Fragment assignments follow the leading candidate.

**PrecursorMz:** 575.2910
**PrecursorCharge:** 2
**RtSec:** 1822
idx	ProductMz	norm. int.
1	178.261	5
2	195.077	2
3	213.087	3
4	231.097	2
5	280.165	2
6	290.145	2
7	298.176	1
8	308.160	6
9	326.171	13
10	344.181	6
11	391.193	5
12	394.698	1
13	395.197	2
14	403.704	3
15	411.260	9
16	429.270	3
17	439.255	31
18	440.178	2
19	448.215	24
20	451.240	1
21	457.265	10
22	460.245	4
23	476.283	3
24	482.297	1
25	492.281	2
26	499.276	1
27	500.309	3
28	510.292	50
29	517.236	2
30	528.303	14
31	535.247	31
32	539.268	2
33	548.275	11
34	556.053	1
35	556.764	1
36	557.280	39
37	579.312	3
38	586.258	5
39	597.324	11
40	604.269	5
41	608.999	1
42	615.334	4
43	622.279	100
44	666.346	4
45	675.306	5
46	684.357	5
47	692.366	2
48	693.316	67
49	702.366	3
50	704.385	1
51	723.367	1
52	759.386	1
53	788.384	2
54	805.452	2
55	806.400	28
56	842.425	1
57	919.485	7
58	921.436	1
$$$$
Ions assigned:
| m/z | ion |
|---|---|
| 290.145 | y2 +DR |
| 391.193 | y3 +T |
| 448.215 | y4 +G |
| 535.247 | y5 +S |
| 622.279 | y6 +S |
| 693.316 | y7 +A |
| 806.400 | y8 +L |
| 403.704 | y8²⁺ |
| 919.485 | y9 +I |
| 460.245 | y9²⁺ |
| 231.097 | b2 +ET |
| 344.181 | b3 +I |
| 457.265 | b4 +L |
| 528.303 | b5 +A |
| 615.334 | b6 +S |
| 702.366 | b7 +S |
| 759.386 | b8 +G |
| 517.236 | y5-H2O |
| 604.269 | y6-H2O |
| 675.306 | y7-H2O |
| 788.384 | y8-H2O |
| 394.698 | y8-H2O²⁺ |
| 451.240 | y9-H2O²⁺ |
| 213.087 | b2-H2O |
| 326.171 | b3-H2O |
| 439.255 | b4-H2O |
| 510.292 | b5-H2O |
| 597.324 | b6-H2O |
| 684.357 | b7-H2O |
| 842.425 | b9-H2O |
| 429.270 | a4 |
| 500.309 | a5 |
Top candidate: ETILASSGTDR
Probability correct: 0.99
Calculated monoisotopic mass: 1148.5673 Da | Precursor error: +0.1 ppm | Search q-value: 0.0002 | Neutral mass: 1148.567 Da

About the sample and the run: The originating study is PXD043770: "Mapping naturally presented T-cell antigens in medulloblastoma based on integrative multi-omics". The sample originates from Homo sapiens. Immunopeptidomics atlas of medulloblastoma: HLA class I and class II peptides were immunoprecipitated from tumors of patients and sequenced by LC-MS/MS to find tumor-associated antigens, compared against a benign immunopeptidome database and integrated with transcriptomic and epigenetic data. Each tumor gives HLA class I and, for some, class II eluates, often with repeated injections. Sample details: material: brain tumor tissue; clinical group: medulloblastoma; extract: HLA class I immunoprecipitation (W6/32). The workflow contained no protease digestion step. MS instrument: Orbitrap Fusion Lumos | fragmentation: CID.